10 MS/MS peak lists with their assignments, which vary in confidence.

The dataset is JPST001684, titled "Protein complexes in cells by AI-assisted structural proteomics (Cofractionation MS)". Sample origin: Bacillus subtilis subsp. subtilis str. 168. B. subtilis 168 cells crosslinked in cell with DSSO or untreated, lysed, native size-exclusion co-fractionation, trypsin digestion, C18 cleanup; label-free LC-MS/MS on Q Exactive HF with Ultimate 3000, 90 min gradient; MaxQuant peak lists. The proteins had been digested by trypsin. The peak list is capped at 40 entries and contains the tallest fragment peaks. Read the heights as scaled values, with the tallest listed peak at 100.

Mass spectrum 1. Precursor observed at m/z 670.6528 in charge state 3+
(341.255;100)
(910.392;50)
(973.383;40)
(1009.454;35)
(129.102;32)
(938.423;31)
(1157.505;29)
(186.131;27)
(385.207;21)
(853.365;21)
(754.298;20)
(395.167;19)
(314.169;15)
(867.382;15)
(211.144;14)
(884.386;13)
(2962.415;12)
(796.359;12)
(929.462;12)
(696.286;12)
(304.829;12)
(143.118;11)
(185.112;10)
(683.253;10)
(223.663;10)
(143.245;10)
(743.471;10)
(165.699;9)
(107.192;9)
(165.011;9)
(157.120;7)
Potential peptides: {"KENC[+71.0371]NGLVAVGGGSSMDTAK as its M+1 isotope": "probable"}
Protein match: Choline dehydrogenase (gbsB, P71017) | Species: Bacillus subtilis
Annotated peaks:
mz,ion
129.102,y1-H2O
796.359,y8
853.365,y9
910.392,y10
929.462,b8
1009.454,y11

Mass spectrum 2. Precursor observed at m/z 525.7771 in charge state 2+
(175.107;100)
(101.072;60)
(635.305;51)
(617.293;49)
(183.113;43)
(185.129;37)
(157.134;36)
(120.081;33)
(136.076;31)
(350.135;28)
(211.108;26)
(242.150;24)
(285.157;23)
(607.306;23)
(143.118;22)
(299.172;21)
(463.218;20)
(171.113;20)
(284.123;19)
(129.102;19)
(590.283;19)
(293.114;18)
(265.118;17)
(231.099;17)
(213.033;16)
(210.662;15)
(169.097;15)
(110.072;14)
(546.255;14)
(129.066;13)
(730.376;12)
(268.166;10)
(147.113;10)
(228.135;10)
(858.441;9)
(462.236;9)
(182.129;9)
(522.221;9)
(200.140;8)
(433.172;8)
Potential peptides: no peptide assigned

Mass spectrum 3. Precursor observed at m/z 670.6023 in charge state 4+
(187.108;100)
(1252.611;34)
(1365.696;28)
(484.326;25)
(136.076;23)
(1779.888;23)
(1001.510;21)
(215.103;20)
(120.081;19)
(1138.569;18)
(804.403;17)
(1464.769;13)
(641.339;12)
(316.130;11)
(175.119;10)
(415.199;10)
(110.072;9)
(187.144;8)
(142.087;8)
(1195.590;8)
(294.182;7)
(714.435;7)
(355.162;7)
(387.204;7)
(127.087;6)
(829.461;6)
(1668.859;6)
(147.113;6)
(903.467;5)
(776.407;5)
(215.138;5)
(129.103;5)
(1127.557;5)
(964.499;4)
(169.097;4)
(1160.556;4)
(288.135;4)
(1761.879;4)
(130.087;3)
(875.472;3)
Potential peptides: {"RQELNYVLSN(deam)SLGFGGHNATLIFK": "outside chance", "RQELNYVLSNSLGFGGHN(deam)ATLIFK": "outside chance"}
The site of the modification is ambiguous.
Annotated peaks for the first candidate:
mz,ion
110.072,H immonium
120.081,F immonium
129.103,y1-H2O
130.087,y1-NH3
136.076,Y immonium
147.113,y1
294.182,y2
641.339,b5
776.407,a6
804.403,b6
875.472,a7
903.467,b7

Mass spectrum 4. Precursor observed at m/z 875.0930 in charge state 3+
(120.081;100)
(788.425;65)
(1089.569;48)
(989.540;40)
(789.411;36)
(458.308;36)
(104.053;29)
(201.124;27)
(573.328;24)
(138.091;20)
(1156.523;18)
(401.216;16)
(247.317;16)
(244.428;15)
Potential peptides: {"IMVAGHM(ox)DEVGFMVTSITDN(deam)GLLR": "outside chance", "IM(ox)VAGHMDEVGFMVTSITDN(deam)GLLR": "outside chance", "IMVAGHMDEVGFM(ox)VTSITDN(deam)GLLR": "outside chance"}
The site of the modification is ambiguous.
Annotated peaks for the first candidate:
mz,ion
104.053,M immonium
120.081,F immonium
201.124,internal VT
458.308,y4
573.328,y5
789.411,y7
989.540,y9
1156.523,b11

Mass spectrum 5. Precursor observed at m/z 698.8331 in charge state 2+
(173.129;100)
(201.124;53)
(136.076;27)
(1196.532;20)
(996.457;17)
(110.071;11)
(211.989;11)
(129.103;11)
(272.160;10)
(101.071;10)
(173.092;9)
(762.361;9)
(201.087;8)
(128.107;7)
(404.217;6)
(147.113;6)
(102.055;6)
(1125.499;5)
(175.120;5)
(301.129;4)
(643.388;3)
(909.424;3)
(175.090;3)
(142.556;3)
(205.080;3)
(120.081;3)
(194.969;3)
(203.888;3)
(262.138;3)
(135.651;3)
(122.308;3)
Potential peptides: {"TVAESFSQE(me)AADK": "probable"}
Calculated monoisotopic mass: 1395.6518 Da | Share of listed intensity explained: 76% | Protein match: Triosephosphate isomerase (tpiA, P27876) | Species: Bacillus subtilis
Annotated peaks:
mz,ion
101.071,Q immonium
102.055,E immonium
120.081,F immonium
129.103,y1-H2O
147.113,y1
173.092,internal AE-CO
173.129,a2
201.087,internal AE
201.124,b2
262.138,y2
272.160,b3
404.217,y4
762.361,y7
909.424,y8
996.457,y9
1125.499,y10
1196.532,y11

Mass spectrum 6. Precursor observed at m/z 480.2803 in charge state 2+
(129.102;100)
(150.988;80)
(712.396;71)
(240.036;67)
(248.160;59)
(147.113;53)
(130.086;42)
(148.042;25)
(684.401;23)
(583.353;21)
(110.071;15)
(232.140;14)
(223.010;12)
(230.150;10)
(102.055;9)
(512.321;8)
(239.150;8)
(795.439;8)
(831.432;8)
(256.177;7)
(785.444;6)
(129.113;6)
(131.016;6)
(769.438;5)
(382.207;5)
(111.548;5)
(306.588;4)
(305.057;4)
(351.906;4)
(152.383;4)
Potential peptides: {"VRE(me)IAETK": "probable"}
Calculated monoisotopic mass: 958.5447 Da | Share of listed intensity explained: 62% | Protein match: Large ribosomal subunit protein uL11 (rplK, Q06796) | Species: Bacillus subtilis
Annotated peaks:
mz,ion
102.055,E immonium
129.102,y1-H2O
129.113,R immonium
130.086,y1-NH3
147.113,y1
230.150,y2-H2O
239.150,b2-NH3
248.160,y2
256.177,b2
382.207,b3-NH3
512.321,b4
583.353,b5
684.401,a6
712.396,b6
795.439,b7-H2O

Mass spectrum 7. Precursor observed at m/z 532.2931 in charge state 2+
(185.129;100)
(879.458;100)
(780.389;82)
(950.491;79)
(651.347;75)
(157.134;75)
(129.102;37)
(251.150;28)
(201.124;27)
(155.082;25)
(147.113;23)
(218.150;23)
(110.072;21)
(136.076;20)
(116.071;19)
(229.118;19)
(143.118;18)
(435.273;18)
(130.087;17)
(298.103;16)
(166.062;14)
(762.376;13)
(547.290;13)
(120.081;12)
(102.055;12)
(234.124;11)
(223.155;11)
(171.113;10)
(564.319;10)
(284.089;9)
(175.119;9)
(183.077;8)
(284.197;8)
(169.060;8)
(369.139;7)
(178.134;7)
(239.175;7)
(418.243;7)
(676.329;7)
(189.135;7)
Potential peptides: {"IAVESEFVR(me)": "favoured", "IAVESE(me)FVR": "outside chance"}
The site of the modification is ambiguous.
Protein match: Branched-chain-amino-acid aminotransferase 2 (ilvK, P39576) | Species: Bacillus subtilis
Annotated peaks for the first candidate:
mz,ion
102.055,E immonium
120.081,F immonium
143.118,internal AV-CO
157.134,a2
171.113,internal AV
185.129,b2
189.135,y1
201.124,internal VE-CO
229.118,internal VE
284.197,b3
418.243,y3-NH3
435.273,y3
547.290,y4-NH3
564.319,y4
651.347,y5
762.376,y6-H2O
780.389,y6
879.458,y7
950.491,y8

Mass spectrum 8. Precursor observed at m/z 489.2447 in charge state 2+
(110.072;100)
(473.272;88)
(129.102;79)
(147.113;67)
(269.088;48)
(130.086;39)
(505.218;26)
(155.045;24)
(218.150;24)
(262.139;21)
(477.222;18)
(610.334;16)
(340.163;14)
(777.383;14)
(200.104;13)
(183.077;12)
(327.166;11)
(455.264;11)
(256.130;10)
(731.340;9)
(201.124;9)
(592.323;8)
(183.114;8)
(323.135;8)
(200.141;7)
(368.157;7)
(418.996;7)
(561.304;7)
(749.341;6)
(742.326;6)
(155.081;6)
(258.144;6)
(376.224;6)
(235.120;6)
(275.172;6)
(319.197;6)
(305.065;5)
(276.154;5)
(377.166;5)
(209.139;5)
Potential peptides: {"GN(-nh3)NVHPGTAK": "uncertain", "GNN(-nh3)VHPGTAK": "outside chance"}
The site of the modification is ambiguous.
Annotated peaks for the first candidate:
mz,ion
110.072,H immonium
129.102,y1-H2O
130.086,y1-NH3
147.113,y1
155.045,b2
155.081,internal PG
200.141,y2-H2O
201.124,y2-NH3
218.150,y2
235.120,internal HP
256.130,internal PGT
269.088,b3
319.197,y3
327.166,internal PGTA
340.163,a4
368.157,b4
455.264,y5-H2O
473.272,y5
477.222,a5
505.218,b5
592.323,y6-H2O
610.334,y6
742.326,b8-H2O

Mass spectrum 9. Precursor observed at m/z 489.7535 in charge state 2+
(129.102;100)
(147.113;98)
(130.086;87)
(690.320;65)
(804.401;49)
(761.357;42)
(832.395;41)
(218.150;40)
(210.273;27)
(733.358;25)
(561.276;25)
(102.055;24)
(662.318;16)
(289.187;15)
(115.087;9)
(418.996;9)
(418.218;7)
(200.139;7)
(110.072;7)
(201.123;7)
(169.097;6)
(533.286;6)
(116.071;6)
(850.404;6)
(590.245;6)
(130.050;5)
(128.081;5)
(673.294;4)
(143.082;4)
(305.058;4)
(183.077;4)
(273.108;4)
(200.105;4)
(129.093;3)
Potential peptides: {"RFNE(me)EAAK": "favoured", "R(me)FNEEAAK": "outside chance"}
The site of the modification is ambiguous.
Protein match: Thiol peroxidase (tpx, P80864) | Species: Bacillus subtilis
Annotated peaks for the first candidate:
mz,ion
102.055,E immonium
115.087,internal AA-CO
129.102,y1-H2O
130.086,y1-NH3
143.082,internal AA
147.113,y1
200.139,y2-H2O
201.123,y2-NH3
218.150,y2
273.108,internal E(me)E
289.187,y3
418.218,b3
533.286,a4
561.276,b4
673.294,b5-NH3
690.320,b5
733.358,a6
761.357,b6
804.401,a7
832.395,b7

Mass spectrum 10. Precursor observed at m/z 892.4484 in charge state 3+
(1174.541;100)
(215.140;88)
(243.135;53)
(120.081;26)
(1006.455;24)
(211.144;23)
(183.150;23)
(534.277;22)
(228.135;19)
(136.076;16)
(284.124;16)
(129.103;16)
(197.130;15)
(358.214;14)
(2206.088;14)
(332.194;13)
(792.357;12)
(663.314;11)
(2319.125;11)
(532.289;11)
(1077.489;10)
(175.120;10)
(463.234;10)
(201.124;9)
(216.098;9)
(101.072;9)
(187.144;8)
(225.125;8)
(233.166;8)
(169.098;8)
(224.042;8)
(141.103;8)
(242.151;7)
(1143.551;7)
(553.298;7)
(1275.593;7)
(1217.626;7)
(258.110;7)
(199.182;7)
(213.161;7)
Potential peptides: {"ELLNTLAD(-h2o)HLLANTPADVEEAMGQK": "uncertain", "ELLNT(-h2o)LADHLLANTPADVEEAMGQK": "outside chance"}
The site of the modification is ambiguous.
Annotated peaks for the first candidate:
mz,ion
101.072,Q immonium
129.103,y1-H2O
141.103,internal PA-CO
169.098,internal PA
215.140,a2
216.098,internal NT
225.125,b2-H2O
228.135,internal LN
243.135,b2
284.124,internal PAD
332.194,y3
463.234,y4
534.277,y5
553.298,b5-H2O
663.314,y6
792.357,y7
1006.455,y9
1077.489,y10
1174.541,y11
1275.593,y12
2206.088,y21